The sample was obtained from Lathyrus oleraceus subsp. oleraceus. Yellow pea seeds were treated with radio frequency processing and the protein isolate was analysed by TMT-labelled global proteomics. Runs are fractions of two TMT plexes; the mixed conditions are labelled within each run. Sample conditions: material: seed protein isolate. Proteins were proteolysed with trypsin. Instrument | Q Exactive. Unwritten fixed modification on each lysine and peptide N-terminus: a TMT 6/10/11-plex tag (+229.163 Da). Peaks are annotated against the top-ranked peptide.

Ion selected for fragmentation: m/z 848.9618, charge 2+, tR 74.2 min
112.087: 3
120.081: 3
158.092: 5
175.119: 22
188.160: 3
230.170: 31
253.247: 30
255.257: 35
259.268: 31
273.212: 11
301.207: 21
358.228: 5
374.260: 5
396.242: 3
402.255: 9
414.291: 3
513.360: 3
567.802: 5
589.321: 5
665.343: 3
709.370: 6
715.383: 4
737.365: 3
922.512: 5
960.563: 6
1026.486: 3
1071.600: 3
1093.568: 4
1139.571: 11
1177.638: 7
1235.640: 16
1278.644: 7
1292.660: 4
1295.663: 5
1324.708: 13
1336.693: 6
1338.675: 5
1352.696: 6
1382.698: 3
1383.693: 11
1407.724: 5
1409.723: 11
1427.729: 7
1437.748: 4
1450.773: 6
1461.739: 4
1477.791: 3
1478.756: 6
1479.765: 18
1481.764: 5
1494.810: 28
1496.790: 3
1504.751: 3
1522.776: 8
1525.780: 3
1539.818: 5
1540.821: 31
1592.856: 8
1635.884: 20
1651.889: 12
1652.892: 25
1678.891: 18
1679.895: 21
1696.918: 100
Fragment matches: 1696.92 -> precursor, 230.17 -> intact tag, 175.12 -> y_1, 301.21 -> b_1, 1324.71 -> a_11, 273.21 -> a_1, 1409.72 -> b_12, 402.26 -> b_2, 1278.64 -> y_12-NH3, 1352.70 -> b_11, 960.56 -> y_9, 709.37 -> a_5, 158.09 -> y_1-NH3, 374.26 -> a_2, 1295.66 -> y_12, 1093.57 -> y_10-H2O, 120.08 -> imm. F, 737.37 -> b_5, 112.09 -> imm. R-NH3
Match: ATPSEVLANAFGLR + a sodium ion in place of a proton (+21.982 Da) (site open) (tentative)